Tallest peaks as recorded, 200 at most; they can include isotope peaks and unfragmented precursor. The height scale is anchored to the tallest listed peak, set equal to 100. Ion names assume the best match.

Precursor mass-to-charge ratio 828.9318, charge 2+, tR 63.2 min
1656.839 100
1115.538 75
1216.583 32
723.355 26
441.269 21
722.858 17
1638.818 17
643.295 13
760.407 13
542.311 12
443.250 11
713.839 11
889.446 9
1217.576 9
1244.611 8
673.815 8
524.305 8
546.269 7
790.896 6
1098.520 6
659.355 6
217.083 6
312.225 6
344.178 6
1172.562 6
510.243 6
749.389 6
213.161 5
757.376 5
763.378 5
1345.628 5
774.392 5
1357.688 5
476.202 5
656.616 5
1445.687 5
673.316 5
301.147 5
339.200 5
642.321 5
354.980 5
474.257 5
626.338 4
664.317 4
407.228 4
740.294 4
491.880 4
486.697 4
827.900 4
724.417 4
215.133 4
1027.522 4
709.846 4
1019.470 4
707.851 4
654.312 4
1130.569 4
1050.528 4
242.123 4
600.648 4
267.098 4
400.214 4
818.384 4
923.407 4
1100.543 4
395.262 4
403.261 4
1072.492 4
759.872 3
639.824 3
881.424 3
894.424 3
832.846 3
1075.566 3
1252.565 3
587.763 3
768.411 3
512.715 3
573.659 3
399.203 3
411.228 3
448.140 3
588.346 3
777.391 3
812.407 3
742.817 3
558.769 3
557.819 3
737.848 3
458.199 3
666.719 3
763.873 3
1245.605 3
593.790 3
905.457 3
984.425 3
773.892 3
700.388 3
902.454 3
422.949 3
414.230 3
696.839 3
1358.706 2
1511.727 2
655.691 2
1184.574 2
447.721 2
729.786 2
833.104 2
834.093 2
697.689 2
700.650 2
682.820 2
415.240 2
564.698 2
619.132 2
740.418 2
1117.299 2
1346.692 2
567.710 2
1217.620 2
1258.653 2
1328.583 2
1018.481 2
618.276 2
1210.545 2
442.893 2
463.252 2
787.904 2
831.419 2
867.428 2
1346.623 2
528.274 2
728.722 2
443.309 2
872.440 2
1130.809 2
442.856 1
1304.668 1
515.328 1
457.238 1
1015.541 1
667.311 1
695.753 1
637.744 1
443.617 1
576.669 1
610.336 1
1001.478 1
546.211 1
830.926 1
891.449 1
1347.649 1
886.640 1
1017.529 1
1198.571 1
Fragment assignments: y3 +SHR (399.20), y4 +F (546.27), y5 +L (659.36), y6 +T (760.41), y7 +E (889.45), y8 +E (1018.48), y9 +P (1115.54), y10 +T (1216.58), y11 +E (1345.63), y11^2 (673.32), y12^2 +V (722.86), b2 +LV (213.16), b3 +V (312.23), b4 +E (441.27), b5 +T (542.31), b7 +PE (768.41), b11 (1258.65), y5-NH3 (642.32), y8-NH3 (1001.48), y9-NH3 (1098.52), y10-H2O (1198.57), y11-NH3 (1328.58), y11-H2O^2 (664.32), y12-H2O^2 (713.84), y13-H2O^2 (763.38), b5-H2O (524.31), precursor (1656.84), internal-ETL (344.18), y11^2 M+1 (673.82), y12^2 M+1 (723.36), y13-H2O^2 M+1 (763.87), y11 M+1 (1346.62)
Peptide matches:
1. LVVETPEETLFSHR	99%
Chemical formula: C74H117N19O24 | Backbone bonds with an ion: 10 of 13 | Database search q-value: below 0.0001 | Source protein: Hyaluronan and proteoglycan link protein 3 (HAPLN3, A5PK97) | Position in protein: 49-62 | Species: Bos taurus | Neutral mass: 1655.849 Da | Order not shown by the fragments: L1-V2, S12-R14

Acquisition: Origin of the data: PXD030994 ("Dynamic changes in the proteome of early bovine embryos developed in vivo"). Species of origin: Bos taurus. Digestion of the proteins employed trypsin. The measurements were made on timsTOF Pro.